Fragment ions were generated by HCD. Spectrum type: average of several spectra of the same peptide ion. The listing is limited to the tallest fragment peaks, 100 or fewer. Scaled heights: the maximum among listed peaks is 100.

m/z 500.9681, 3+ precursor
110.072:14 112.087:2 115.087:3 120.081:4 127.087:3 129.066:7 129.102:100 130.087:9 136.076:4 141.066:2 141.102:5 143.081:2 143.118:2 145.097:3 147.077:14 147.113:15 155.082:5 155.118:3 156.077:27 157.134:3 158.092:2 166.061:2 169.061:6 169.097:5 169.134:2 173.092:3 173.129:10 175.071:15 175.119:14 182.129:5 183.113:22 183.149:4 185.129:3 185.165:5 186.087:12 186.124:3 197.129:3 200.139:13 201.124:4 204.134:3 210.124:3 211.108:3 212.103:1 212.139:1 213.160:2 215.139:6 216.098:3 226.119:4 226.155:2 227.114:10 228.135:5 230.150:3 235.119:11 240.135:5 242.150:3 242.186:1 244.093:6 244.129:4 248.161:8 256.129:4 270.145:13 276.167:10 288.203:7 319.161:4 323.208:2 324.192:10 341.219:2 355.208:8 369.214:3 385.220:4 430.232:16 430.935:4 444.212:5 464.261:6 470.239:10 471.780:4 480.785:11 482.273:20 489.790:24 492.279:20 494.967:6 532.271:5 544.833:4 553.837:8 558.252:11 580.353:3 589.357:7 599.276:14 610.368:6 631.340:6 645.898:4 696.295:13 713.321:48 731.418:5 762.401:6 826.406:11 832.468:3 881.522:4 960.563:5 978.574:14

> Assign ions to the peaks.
[(147.11, "y1"), (248.16, "y2"), (385.22, "y3"), (482.27, "y4"), (610.37, "y5"), (881.52, "y8"), (978.57, "y9"), (489.79, "y9++"), (553.84, "y10++"), (589.36, "y11++"), (645.90, "y12++"), (430.94, "y12+++"), (211.11, "b2"), (324.19, "b3"), (129.10, "y1-H2O"), (130.09, "y1-NH3"), (230.15, "y2-H2O"), (464.26, "y4-H2O"), (960.56, "y9-H2O"), (480.79, "y9-H2O++"), (544.83, "y10-H2O++"), (580.35, "y11-H2O++"), (183.11, "a2"), (494.97, "parent-H2O+++"), (256.13, "internal-PGT"), (369.21, "internal-PGTI"), (110.07, "immonium H")]

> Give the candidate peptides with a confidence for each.
1. Q[Gln->pyro-Glu]VLAKPGTIKPHTK - confident, 99%